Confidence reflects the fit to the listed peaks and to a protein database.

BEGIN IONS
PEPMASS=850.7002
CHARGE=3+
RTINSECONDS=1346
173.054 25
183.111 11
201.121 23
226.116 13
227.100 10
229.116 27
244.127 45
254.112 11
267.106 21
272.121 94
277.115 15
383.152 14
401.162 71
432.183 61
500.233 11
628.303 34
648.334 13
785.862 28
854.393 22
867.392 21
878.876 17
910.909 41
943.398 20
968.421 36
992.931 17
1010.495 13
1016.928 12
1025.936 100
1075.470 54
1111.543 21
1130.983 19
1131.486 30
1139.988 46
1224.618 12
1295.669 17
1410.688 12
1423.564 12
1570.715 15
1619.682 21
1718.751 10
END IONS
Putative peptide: DGVEVDDSYC(cam)DALTRPEPVHEF
Confidence in the match: 99%
Modified residues: carbamidomethylation on C10 | Elemental formula: C109H160N28O41S | Calculated monoisotopic mass: 2549.1016 Da | Matched intensity: 89% | Cleavages seen: 16 of 21 | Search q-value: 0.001 | Protein: ADAMTS-like protein 2 (Adamtsl2, Q7TSK7) | Residues: 601-622 | Protein's organism: Mus musculus | Measured neutral mass: 2549.079 Da | Stretches of unproven order: D1-G2, P16-E17, P18-V19, H20-F22
What each peak is: 173.054 is b2, 201.121 is internal-VE-CO, 227.100 is internal-PE, 229.116 is internal-VE, 244.127 is a3, 254.112 is b3-H2O, 267.106 is internal-HE, 272.121 is b3, 277.115 is y2-H2O, 383.152 is b4-H2O, 401.162 is b4, 432.183 is y3, 500.233 is b5, 628.303 is y5, 648.334 is y11++, 785.862 is y13++, 854.393 is y7, 867.392 is y14++, 910.909 is y15++, 968.421 is y16++, 1010.495 is y8, 1016.928 is y17-H2O++, 1025.936 is y17++, 1075.470 is y18++, 1111.543 is y9, 1130.983 is y19-H2O++, 1131.486 is y19-NH3++, 1139.988 is y19++, 1224.618 is y10, 1295.669 is y11, 1410.688 is y12, 1570.715 is y13

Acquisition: Sample source (organism): Mus musculus. Conditions of this sample: strain: HEK293T (expression host); material: purified recombinant ADAMTSL2-Myc-6xHis protein. The sample was digested using chymotrypsin. These are HCD spectra acquired on Q Exactive.